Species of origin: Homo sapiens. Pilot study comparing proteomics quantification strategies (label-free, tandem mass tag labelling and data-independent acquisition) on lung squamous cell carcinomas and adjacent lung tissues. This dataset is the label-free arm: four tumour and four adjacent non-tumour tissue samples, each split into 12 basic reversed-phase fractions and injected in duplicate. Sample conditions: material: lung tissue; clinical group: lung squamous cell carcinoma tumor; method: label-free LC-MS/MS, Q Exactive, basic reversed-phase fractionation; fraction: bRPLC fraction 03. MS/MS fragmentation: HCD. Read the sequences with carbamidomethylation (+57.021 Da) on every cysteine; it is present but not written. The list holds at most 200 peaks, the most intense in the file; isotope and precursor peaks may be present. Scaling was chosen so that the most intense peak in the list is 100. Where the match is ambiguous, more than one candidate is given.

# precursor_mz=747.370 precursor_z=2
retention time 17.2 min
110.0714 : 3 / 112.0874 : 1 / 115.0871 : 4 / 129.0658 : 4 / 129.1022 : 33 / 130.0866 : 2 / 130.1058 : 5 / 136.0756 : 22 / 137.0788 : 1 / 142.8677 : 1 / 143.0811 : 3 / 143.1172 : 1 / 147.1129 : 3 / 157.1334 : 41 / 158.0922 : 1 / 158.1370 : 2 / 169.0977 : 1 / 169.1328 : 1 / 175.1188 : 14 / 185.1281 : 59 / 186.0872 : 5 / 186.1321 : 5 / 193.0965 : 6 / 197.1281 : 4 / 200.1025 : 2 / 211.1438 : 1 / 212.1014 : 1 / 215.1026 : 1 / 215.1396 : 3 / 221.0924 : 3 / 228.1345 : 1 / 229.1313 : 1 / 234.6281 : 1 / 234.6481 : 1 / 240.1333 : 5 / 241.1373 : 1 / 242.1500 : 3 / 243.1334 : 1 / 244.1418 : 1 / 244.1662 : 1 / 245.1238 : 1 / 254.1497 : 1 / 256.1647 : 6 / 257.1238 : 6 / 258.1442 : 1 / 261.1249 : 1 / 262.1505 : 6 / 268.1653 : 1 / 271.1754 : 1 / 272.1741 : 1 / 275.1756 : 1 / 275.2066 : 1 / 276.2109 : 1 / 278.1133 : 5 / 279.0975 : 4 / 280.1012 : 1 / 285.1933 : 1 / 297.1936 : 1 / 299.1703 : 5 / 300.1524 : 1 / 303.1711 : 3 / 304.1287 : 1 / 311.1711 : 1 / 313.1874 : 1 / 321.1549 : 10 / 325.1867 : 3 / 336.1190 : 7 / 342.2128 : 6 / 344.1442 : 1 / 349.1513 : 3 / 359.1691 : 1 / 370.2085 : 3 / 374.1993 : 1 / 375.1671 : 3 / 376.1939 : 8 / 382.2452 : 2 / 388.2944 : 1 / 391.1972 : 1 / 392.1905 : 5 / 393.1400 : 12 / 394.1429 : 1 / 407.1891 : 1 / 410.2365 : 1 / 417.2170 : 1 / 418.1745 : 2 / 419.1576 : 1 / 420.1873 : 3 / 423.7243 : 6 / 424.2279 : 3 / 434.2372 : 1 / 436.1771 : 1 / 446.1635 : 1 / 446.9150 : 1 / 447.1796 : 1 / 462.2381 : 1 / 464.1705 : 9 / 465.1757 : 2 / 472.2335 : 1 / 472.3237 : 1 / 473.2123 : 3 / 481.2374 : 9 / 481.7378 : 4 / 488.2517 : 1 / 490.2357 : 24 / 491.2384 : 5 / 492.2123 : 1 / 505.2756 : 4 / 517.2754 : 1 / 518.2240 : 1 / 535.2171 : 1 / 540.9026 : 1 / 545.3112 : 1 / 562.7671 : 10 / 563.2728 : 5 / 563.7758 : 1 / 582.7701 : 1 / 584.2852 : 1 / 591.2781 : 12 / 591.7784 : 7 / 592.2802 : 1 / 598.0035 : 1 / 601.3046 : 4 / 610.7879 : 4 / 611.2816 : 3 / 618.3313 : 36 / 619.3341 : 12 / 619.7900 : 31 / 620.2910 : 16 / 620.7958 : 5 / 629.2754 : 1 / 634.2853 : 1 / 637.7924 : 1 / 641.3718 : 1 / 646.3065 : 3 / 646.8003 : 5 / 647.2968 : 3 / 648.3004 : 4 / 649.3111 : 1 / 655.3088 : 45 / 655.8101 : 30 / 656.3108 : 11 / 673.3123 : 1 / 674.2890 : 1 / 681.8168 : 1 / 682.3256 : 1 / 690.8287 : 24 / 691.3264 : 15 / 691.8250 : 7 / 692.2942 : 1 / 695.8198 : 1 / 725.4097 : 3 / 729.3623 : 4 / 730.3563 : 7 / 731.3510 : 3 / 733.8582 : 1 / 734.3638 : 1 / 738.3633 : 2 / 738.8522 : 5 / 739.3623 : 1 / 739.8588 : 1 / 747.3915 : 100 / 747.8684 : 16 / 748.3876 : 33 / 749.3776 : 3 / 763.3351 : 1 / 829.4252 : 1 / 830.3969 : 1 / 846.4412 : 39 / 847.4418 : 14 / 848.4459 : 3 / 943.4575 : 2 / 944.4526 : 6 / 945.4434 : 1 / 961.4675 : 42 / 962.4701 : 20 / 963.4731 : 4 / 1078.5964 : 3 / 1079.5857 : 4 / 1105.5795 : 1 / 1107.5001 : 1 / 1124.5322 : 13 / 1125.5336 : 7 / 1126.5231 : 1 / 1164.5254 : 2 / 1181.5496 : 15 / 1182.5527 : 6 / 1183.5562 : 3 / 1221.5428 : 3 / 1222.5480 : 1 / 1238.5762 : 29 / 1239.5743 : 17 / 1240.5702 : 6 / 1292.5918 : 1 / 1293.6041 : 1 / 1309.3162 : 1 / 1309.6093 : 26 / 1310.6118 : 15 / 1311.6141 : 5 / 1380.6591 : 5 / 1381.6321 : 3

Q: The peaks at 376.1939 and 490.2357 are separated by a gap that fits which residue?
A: Observed difference: 114.0418. Matching residue: asparagine (N). Residue mass: 114.0429.

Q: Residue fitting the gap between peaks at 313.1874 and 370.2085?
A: They sit 57.0211 apart, and that matches glycine (G) (residue mass 57.0215).

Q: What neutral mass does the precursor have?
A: Result 1492.725 Da; calc: (m/z − 1.00728) × 2.

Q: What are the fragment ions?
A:
- 175.1188: y1
- 262.1505: y2
- 376.1939: y3
- 490.2357: y4
- 618.3313: y5
- 846.4412: y7
- 423.7243: y7^2
- 961.4675: y8
- 481.2374: y8^2
- 1124.5322: y9
- 562.7671: y9^2
- 1181.5496: y10
- 591.2781: y10^2
- 1238.5762: y11
- 619.7900: y11^2
- 1309.6093: y12
- 655.3088: y12^2
- 1380.6591: y13
- 690.8287: y13^2
- 185.1281: b2
- 256.1647: b3
- 313.1874: b4
- 370.2085: b5
- 648.3004: b7
- 158.0922: y1-17
- 244.1418: y2-18
- 245.1238: y2-17
- 359.1691: y3-17
- 473.2123: y4-17
- 601.3046: y5-17
- 943.4575: y8-18
- 1107.5001: y9-17
- 1164.5254: y10-17
- 582.7701: y10-17^2
- 1221.5428: y11-17
- 610.7879: y11-18^2
- 611.2816: y11-17^2
- 1292.5918: y12-17
- 646.3065: y12-18^2
- 646.8003: y12-17^2
- 681.8168: y13-18^2
- 729.3623: b8-18
- 157.1334: a2
- 285.1933: a4
- 342.2128: a5
- 738.3633: precursor-18^2
- 738.8522: precursor-17^2
- 115.0871: int(AA-28)
- 129.0658: int(AG)
- 143.0811: int(AA)
- 186.0872: int(AGG)
- 193.0965: int(GY-28)
- 200.1025: int(AAG)
- 215.1026: int(DV)
- 221.0924: int(GY)
- 240.1333: int(EK-18)
- 257.1238: int(AAGG)
- 258.1442: int(EK)
- 278.1133: int(GGY)
- 279.0975: int(YD)
- 336.1190: int(GYD)
- 344.1442: int(DVE)
- 349.1513: int(AGGY)
- 393.1400: int(GGYD)
- 112.0874: Imm-R-17
- 136.0756: Imm-Y
- 137.0788: Imm-Y 13C
- 158.1370: a2 13C
- 186.1321: b2 13C
- 241.1373: int(EK-18) 13C
- 280.1012: int(YD) 13C
- 394.1429: int(GGYD) 13C
- 424.2279: y7^2 13C
- 481.7378: y8^2 13C
- 491.2384: y4 13C
- 563.2728: y9^2 13C
- 563.7758: y9^2 13C2
- 591.7784: y10^2 13C
- 592.2802: y10^2 13C2
- 619.3341: y5 13C
- 620.2910: y11^2 13C
- 620.7958: y11^2 13C2
- 647.2968: y12-17^2 13C
- 655.8101: y12^2 13C
- 656.3108: y12^2 13C2
- 691.3264: y13^2 13C
- 691.8250: y13^2 13C2
- 847.4418: y7 13C
- 848.4459: y7 13C2
- 962.4701: y8 13C
- 963.4731: y8 13C2
- 1125.5336: y9 13C
- 1182.5527: y10 13C
- 1183.5562: y10 13C2
- 1222.5480: y11-17 13C
- 1239.5743: y11 13C
- 1240.5702: y11 13C2
- 1293.6041: y12-17 13C
- 1310.6118: y12 13C
- 1311.6141: y12 13C2

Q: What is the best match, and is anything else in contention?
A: LAAGGYDVEKNNSR - confident, 99%

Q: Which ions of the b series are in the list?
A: b2, b3, b4, b5 and b7.

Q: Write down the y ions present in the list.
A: y1, y2, y3, y4, y5, y7, y8, y9, y10, y11, y12 and y13.

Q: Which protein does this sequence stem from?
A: Histone H1.5 (H1-5, P16401), residues 69 to 82.